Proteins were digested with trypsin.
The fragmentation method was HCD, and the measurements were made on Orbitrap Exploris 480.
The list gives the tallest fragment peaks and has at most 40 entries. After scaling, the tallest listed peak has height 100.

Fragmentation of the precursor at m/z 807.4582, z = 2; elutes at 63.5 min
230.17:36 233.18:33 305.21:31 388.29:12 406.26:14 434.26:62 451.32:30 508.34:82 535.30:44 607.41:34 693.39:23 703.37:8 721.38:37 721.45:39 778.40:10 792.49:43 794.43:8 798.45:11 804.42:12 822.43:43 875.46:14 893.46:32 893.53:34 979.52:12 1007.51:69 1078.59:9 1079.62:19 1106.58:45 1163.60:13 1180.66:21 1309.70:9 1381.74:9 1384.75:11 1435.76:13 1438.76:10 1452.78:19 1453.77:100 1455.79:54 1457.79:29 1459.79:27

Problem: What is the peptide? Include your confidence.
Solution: [TMTpro]-ETWTANVGK[TMTpro] [firm, 99%]

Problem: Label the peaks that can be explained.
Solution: 305.21 [cleaved tag], 406.26 [a1], 434.26 [b1], 451.32 [y1], 508.34 [y2], 535.30 [b2], 607.41 [y3], 693.39 [a3], 703.37 [b3-H2O], 721.38 [b3], 721.45 [y4], 792.49 [y5], 794.43 [a4], 798.45 [precursor-H2O++], 804.42 [b4-H2O], 822.43 [b4], 875.46 [b5-H2O], 893.46 [b5], 893.53 [y6], 979.52 [a6], 1007.51 [b6], 1078.59 [a7], 1079.62 [y7], 1106.58 [b7], 1163.60 [b8], 1180.66 [y8]

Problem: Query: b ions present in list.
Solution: b1, b2, b3, b4, b5, b6, b7 and b8.

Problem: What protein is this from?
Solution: Prothrombin (F2, P00734), residues 509 to 517.

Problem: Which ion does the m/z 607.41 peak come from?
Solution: The peak at m/z 607.41 belongs to y3, i.e. the last 3 residues (VGK), charge 1+.

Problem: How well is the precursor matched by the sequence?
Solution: The theoretical value, m/z 807.4608, yields a relative error of -3.2 ppm.